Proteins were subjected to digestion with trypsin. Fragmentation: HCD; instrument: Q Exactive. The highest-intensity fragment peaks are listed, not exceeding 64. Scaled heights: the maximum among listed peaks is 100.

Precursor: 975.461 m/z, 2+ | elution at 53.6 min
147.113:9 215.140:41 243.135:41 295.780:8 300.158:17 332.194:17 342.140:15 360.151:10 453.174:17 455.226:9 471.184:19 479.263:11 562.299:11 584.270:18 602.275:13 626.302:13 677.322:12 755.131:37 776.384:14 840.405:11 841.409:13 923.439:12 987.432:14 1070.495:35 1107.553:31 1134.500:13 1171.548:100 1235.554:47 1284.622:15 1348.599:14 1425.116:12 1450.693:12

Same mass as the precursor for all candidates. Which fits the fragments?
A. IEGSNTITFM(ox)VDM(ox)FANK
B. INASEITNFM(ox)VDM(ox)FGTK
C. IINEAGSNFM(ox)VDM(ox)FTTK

A
The matched b and y ions number 11 for A, 1 for B and 1 for C.

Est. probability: 99%
Ion assignments:
  1171.548 y(10)-CH4SO
  1235.554 y(10)
  215.140 a(2)
  243.135 b(2)
  1070.495 y(9)-CH4SO
  584.270 b(6)-H2O
  300.158 b(3)
  332.194 y(3)
  987.432 y(8)
  626.302 y(5)
  1134.500 y(9)
  602.275 b(6)
  923.439 y(8)-CH4SO
  840.405 y(7)
  479.263 y(4)
  562.299 y(5)-CH4SO
  360.151 GSNT internal
  147.113 y(1)